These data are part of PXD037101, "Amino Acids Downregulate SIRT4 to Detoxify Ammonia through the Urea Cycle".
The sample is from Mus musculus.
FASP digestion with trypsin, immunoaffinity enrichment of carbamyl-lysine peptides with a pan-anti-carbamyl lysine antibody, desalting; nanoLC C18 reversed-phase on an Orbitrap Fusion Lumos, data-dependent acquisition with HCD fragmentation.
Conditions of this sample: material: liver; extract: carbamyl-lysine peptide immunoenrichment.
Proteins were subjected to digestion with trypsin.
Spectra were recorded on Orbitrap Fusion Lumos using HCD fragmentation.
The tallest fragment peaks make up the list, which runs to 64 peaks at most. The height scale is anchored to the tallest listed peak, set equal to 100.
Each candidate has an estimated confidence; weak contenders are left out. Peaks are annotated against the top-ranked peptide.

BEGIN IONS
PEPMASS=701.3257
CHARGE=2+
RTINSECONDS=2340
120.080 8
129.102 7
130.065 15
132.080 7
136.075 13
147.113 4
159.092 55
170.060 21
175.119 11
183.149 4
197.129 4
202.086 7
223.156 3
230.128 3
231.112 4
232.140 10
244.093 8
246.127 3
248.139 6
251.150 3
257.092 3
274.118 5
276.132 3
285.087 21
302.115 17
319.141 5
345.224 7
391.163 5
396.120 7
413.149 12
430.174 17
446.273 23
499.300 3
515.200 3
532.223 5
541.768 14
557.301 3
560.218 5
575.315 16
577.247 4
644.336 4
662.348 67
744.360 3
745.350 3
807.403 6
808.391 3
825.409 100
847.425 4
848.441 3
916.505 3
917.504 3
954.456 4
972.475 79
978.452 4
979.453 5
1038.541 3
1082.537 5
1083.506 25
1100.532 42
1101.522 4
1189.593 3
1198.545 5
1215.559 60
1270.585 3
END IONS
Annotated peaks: y1 (175.119), y2 (232.140), y3 (345.224), y4 (446.273), y5 (575.315), y6 (662.348), y7 (825.409), y8 (972.475), y9 (1100.532), y10 (1215.559), b2 (302.115), b3 (430.174), b4 (577.247), y5-H2O (557.301), y6-H2O (644.336), y7-H2O (807.403), y7-NH3 (808.391), y9-H2O (1082.537), y9-NH3 (1083.506), y9-H2O++ (541.768), y10-NH3 (1198.545), b3-NH3 (413.149), b4-NH3 (560.218), a2 (274.118), int(DQ) (244.093), int(QF-CO) (248.139), int(QF) (276.132), int(DQF) (391.163), F immonium (120.080), Y immonium (136.075), W immonium (159.092)
Potential peptides:
1. WDQFYSETLGR (confidence 0.99)
Mods: none; Elemental formula: C64H88N16O20; Mass error: +0.5 ppm; Intensity explained: 78%; Precursor neutral mass: 1400.637 Da; Order not fixed by the main ion series: none